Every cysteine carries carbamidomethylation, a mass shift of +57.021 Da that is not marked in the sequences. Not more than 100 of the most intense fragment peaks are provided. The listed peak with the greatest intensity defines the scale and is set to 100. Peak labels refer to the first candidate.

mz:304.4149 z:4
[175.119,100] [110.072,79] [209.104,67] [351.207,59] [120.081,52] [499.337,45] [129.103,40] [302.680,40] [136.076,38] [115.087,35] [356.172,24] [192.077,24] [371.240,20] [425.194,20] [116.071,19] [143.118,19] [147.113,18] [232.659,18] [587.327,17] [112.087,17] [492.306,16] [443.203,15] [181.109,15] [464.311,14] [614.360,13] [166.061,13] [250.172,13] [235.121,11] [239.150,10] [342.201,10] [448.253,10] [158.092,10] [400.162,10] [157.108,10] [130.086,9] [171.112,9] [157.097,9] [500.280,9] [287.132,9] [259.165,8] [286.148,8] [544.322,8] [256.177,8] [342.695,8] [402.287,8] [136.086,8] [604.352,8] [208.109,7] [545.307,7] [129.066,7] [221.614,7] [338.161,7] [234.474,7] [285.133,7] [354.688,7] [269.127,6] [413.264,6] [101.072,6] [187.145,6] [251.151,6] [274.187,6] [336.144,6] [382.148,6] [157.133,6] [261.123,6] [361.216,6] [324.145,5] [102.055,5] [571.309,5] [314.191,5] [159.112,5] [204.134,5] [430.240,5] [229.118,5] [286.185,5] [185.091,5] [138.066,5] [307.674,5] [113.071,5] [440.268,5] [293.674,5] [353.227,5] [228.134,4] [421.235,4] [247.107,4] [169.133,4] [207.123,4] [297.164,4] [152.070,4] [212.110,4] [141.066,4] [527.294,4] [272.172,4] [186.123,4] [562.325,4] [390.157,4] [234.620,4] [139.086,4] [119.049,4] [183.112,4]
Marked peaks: 175.119 y1 | 110.072 imm. H | 209.104 b2 | 351.207 y6++ | 120.081 imm. F | 302.680 y5++ | 356.172 b3 | 425.194 b4-H2O | 587.327 y5-NH3 | 112.087 imm. R-NH3 | 443.203 b4 | 181.109 a2 | 342.201 y6-H2O++ | 158.092 y1-NH3 | 157.108 y1-H2O | 157.097 PS-CO internal | 259.165 y4++ | 256.177 VR internal | 342.695 y6-NH3++ | 604.352 y5 | 338.161 b3-H2O | 234.474 y6+++ | 285.133 HF internal | 413.264 y3-NH3 | 314.191 y2-NH3 | 430.240 y8++ | 185.091 PS internal | 293.674 y5-H2O++ | 421.235 y8-H2O++ | 527.294 PSSVR internal
Best match: AHFSAPSSVRR (99%)
Chemical formula: C52H83N19O15; Intensity explained: 48%; Protein: Ribosomal protein L26 (NCU03565, Q1K4V7); Residues the ladder does not order: A1-H2, S8-R10

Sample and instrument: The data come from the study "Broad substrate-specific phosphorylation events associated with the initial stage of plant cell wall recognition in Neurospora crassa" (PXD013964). Sample source (organism): Neurospora crassa. Sample details: strain: FGSC 2489; genotype: wild type; medium: Vogel's salts, pre-grown on 2% sucrose; treatment: D-galacturonic acid + L-rhamnose; dose: 1 mM each; time: 2 minute. Cleavage enzyme: trypsin. What were the spectra measured on? Q Exactive.